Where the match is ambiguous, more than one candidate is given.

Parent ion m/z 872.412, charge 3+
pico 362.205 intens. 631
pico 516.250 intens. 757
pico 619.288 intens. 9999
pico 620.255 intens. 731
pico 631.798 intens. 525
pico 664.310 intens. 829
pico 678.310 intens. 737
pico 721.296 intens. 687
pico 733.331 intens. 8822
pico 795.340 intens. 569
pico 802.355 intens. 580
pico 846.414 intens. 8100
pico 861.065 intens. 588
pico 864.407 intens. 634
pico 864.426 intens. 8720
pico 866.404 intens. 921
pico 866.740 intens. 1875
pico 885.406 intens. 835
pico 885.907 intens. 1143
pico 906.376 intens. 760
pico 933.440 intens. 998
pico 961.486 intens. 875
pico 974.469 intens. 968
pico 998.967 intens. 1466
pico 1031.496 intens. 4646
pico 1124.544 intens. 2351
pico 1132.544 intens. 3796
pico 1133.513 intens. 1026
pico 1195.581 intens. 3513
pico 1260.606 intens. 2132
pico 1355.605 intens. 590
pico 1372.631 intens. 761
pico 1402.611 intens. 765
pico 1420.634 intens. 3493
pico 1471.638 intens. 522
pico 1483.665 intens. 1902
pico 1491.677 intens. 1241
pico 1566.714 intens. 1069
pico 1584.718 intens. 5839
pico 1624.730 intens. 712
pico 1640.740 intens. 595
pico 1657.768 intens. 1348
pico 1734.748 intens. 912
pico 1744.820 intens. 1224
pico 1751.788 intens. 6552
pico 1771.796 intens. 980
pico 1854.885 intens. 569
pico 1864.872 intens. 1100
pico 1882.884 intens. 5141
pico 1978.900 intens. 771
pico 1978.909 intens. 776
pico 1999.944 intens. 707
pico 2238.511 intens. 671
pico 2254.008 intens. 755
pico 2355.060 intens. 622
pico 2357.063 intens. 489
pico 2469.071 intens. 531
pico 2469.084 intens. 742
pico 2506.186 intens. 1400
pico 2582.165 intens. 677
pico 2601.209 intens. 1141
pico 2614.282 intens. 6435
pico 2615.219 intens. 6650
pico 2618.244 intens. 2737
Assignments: y3 +TNK 362.205, y5 +PC[+57.0215] 619.288, y6 +N 733.331, y7 +I 846.414, y8 +Q 974.469, y9 +G 1031.496, y9^2 516.250, y10 +T 1132.544, y11 +Q 1260.606, y12 +C[+57.0215] 1420.634, y13 +A 1491.677, y15 +PY 1751.788, y16 +I 1864.872, b5 664.310, b7 +SI 864.426, b8 +P 961.486, b9 +Y 1124.544, b10 +A 1195.581, b11 +C[+57.0215] 1355.605, b11^2 678.310, b12 +Q 1483.665, b13 +T 1584.718, b15^2 +GQ 885.406, b16 +I 1882.884, b17^2 +N 998.967, b19 +PC[+57.0215] 2254.008, b20 +T 2355.060, b21 +N 2469.084, y12-H2O 1402.611, y15-NH3 1734.748, b13-H2O 1566.714, b16-NH3^2 933.440, b17-H2O 1978.909, a16 1854.885, precursor-H2O^3 866.404, precursor 2615.219, PYAC[+57.0215]Q internal 620.255, PYAC[+57.0215]QT internal 721.296, precursor-H2O^3 M+1 866.740, b15^2 M+1 885.907
Likeliest peptide: SLYHYSIPYAC[+57.0215]QTGQINPC[+57.0215]TNK (prob. 0.99)
Molecular formula: C114H171N31O36S2; Calculated mass: 2614.1944 Da; Intensity explained: 80%; Species: Chryseobacterium nematophagum; Precursor neutral mass: 2614.214 Da; Stretches of unproven order: S1-Y5, P18-C19

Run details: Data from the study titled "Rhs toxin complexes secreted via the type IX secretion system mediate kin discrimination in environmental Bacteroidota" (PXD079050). organism=Chryseobacterium nematophagum. The sample: material: culture supernatant (secreted proteins); genotype: wild type; time: overnight culture; extract: TCA precipitation. Protein cleavage by trypsin. MS/MS acquired on timsTOF HT.